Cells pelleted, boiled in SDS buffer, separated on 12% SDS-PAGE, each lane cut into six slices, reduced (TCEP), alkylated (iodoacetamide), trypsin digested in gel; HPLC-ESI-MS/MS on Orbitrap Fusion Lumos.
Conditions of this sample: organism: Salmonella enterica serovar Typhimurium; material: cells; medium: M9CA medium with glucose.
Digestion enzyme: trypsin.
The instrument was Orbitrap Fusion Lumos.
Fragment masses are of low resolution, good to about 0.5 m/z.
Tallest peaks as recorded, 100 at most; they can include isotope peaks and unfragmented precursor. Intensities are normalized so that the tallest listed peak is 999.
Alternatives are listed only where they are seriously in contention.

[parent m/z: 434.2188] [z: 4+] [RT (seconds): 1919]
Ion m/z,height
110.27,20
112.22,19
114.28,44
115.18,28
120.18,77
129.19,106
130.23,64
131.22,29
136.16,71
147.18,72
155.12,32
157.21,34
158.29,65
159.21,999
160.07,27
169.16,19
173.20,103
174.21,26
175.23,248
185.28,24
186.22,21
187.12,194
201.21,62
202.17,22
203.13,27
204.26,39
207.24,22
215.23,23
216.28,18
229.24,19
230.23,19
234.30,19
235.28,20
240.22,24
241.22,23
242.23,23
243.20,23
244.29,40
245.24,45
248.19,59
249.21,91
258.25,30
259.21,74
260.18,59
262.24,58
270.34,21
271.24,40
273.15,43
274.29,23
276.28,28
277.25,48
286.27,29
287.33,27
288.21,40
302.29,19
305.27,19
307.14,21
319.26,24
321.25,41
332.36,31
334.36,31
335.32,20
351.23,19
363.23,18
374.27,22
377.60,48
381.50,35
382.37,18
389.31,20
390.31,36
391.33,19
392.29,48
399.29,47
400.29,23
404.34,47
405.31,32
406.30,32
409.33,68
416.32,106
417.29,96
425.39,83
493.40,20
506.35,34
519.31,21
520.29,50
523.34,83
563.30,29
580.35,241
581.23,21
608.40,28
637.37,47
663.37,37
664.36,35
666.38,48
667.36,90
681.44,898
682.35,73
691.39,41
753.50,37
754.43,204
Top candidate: QPFC[+57.0215]RQYVTGPQPR
Reliability: almost certain
Elemental formula: C76H116N24O21S
Calculated mass: 1732.8468 Da
Precursor mass error: -0.4 ppm
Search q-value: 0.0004
Measured neutral mass: 1732.846 Da
Ion assignments: 175.23 is y1 | 249.21 is y4++ | 754.43 is y7 | 523.34 is y9++ | 681.44 is y11++ | 187.12 is b3++ | 136.16 is imm. Y